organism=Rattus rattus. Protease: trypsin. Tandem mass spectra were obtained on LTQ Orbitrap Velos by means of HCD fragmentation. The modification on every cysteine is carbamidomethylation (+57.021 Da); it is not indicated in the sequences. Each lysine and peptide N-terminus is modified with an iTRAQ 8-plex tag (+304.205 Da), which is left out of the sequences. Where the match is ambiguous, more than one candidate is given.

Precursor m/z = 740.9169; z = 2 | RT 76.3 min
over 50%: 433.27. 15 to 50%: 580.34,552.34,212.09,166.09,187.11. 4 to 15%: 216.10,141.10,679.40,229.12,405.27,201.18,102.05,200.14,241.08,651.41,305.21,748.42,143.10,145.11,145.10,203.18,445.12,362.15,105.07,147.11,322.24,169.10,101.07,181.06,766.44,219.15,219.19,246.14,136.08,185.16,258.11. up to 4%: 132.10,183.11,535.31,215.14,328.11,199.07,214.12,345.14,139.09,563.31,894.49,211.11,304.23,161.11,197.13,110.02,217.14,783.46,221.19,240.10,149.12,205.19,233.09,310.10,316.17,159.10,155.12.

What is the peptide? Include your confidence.
QFVSQELVNL
Reliability: high, 99%

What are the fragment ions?
immonium Q 101.07 | immonium E 102.05 | y1 132.10 | int(VS-H2O) 169.10 | int(VS) 187.11 | int(VN) 214.12 | int(SQ) 216.10 | y2-NH3 229.12 | int(QE-H2O) 240.10 | y2 246.14 | int(QE) 258.11 | cleaved tag 305.21 | int(SQE) 345.14 | a1 405.27 | b1 433.27 | a2 552.34 | b2-NH3 563.31 | b2 580.34 | a3 651.41 | b3 679.40 | b4-H2O 748.42 | b4 766.44 | b5 894.49

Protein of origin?
Alpha/beta hydrolase domain-containing protein 17B (Abhd17b, Q6AY17, Rattus norvegicus), residues 279 to 288; number of other genes with the same peptide: 1.